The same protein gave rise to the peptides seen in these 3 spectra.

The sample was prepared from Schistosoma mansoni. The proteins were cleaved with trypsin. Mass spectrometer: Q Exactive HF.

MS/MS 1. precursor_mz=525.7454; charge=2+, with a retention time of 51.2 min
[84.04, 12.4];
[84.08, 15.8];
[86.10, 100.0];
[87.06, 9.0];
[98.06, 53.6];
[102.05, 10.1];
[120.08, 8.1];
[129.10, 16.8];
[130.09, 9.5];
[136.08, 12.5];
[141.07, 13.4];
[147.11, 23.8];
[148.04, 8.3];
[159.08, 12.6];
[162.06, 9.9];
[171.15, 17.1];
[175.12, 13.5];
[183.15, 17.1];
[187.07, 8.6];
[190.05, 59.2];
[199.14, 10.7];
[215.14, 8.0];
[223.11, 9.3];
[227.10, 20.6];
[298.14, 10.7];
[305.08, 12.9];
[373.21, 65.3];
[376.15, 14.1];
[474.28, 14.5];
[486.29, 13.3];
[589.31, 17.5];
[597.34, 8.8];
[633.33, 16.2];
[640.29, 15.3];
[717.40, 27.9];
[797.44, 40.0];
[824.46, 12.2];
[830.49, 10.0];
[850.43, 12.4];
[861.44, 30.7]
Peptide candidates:
#1 (ac)-M(ox)DLM(ox)LPEK (99%)
Fragment assignments: 84.04 (imm(E-H2O)), 84.08 (imm(K-NH3)), 86.10 (imm(L/I)), 102.05 (imm(E)), 129.10 (y1-H2O), 130.09 (y1-NH3), 147.11 (y1), 162.06 (a1), 190.05 (b1), 227.10 (internal PE), 305.08 (b2), 373.21 (y3), 376.15 (internal DLM(ox)), 486.29 (y4), 633.33 (y5), 797.44 (y7-CH4SO), 861.44 (y7)
Probably co-isolated: GELESNNIKDWIR (3+, m/z 525.27): 175.12 (y1), 187.07 (b2), 474.28 (y3), 589.31 (y4), 717.40 (y5), 830.49 (y6)

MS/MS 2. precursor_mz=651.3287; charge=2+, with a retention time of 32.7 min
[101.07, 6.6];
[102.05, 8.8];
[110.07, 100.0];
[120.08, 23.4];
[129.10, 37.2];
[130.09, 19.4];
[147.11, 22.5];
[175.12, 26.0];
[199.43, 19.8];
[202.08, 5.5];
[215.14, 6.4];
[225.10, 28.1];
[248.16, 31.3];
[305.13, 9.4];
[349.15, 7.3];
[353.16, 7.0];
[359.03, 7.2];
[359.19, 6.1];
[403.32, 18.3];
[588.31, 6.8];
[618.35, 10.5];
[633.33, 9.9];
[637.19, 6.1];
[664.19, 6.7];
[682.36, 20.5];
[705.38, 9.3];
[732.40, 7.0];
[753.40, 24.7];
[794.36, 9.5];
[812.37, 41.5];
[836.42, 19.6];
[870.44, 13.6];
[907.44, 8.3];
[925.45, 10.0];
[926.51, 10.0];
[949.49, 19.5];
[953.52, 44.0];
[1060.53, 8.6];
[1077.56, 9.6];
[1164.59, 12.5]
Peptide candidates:
#1 HSQLMSGALETK (99%)
Fragment assignments: 101.07 (imm(Q)), 102.05 (imm(E)), 110.07 (imm(H)), 129.10 (y1-H2O), 130.09 (y1-NH3), 147.11 (y1), 225.10 (b2), 248.16 (y2), 353.16 (b3), 359.19 (y3-H2O), 618.35 (y6), 705.38 (y7), 794.36 (b8-H2O), 812.37 (b8), 836.42 (y8), 907.44 (b9-H2O), 925.45 (b9), 949.49 (y9), 1060.53 (y10-NH3), 1077.56 (y10), 1164.59 (y11)

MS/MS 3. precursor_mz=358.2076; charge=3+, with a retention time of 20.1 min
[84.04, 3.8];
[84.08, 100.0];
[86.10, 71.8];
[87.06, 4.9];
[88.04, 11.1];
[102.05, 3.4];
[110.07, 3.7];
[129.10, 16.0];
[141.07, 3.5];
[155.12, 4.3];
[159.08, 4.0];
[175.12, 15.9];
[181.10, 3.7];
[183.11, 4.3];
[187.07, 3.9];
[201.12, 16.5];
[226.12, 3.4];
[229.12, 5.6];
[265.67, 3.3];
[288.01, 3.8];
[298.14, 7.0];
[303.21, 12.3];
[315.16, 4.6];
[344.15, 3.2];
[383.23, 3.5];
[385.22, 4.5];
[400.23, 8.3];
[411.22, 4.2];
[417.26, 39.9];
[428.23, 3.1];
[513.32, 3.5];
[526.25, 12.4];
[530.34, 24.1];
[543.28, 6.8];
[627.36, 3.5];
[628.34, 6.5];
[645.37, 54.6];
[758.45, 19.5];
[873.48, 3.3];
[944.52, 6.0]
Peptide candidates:
#1 KADIDLNKR (99%)
Fragment assignments: 84.08 (imm(K-NH3)), 86.10 (imm(L/I)), 87.06 (imm(N)), 88.04 (imm(D)), 159.08 (internal AD-CO), 175.12 (y1), 183.11 (b2-NH3), 187.07 (internal AD), 201.12 (internal DI-CO), 229.12 (internal DI), 265.67 (y4++), 298.14 (b3-NH3), 303.21 (y2), 315.16 (b3), 344.15 (internal DID), 400.23 (y3-NH3), 411.22 (b4-NH3), 417.26 (y3), 513.32 (y4-NH3), 526.25 (b5-NH3), 530.34 (y4), 543.28 (b5), 627.36 (y5-H2O), 628.34 (y5-NH3), 645.37 (y5), 758.45 (y6), 873.48 (y7), 944.52 (y8)

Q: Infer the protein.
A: Small ribosomal subunit protein uS13 (G4VH28).

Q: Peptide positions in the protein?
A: MDLMLPEK (1-8), KADIDLNKR (47-55), HSQLMSGALETK (95-106).

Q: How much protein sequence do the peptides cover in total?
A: They cover 29 of 152 residues (19%).